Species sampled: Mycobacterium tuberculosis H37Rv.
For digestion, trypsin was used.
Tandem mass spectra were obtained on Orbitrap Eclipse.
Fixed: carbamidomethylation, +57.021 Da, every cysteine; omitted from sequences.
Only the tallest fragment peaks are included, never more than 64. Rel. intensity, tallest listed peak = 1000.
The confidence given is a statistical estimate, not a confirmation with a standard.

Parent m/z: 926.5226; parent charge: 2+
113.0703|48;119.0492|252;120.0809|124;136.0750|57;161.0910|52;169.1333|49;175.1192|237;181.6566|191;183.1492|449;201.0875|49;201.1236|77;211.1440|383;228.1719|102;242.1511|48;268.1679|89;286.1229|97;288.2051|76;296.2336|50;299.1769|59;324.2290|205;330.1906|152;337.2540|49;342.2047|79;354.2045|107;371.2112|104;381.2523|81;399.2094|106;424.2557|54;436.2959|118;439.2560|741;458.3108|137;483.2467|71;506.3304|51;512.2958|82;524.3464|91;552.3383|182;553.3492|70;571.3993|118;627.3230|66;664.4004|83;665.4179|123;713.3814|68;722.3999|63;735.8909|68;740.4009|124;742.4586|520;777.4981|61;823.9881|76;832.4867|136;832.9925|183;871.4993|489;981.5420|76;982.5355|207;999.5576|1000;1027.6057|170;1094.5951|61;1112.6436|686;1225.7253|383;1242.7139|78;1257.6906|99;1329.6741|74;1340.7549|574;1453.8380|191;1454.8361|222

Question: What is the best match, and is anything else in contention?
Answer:
1. GMPLLDLIQEGNLGLIR - firm, 99%

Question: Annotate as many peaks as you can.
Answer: 175.12 y1, 183.15 int. PL-CO, 211.14 int. PL, 242.15 int. IQ, 286.12 b3, 288.21 y2, 324.23 int. PLL, 342.20 int. LLD, 371.21 a4, 399.21 b4, 439.26 int. PLLD, 458.31 y4, 512.30 b5, 552.34 int. PLLDL, 571.40 y5, 627.32 b6, 722.40 b7-H2O, 740.40 b7, 742.46 y7, 823.99 y15-NH3++, 832.49 y15++, 832.99 y15++ isotope, 871.50 y8, 981.54 b9, 982.54 y9-NH3, 999.56 y9, 1112.64 y10, 1225.73 y11, 1340.75 y12, 1453.84 y13, 1454.84 y13 isotope

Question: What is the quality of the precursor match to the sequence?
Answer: Using the theoretical m/z of 926.5217, one obtains an error of +1.0 ppm.

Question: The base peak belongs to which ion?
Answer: What appears at m/z 999.5576 is y9, namely the last 9 residues (QEGNLGLIR), charge 1+.

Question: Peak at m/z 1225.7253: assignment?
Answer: m/z 1225.7253: y11, the last 11 residues (LIQEGNLGLIR), charge 1+.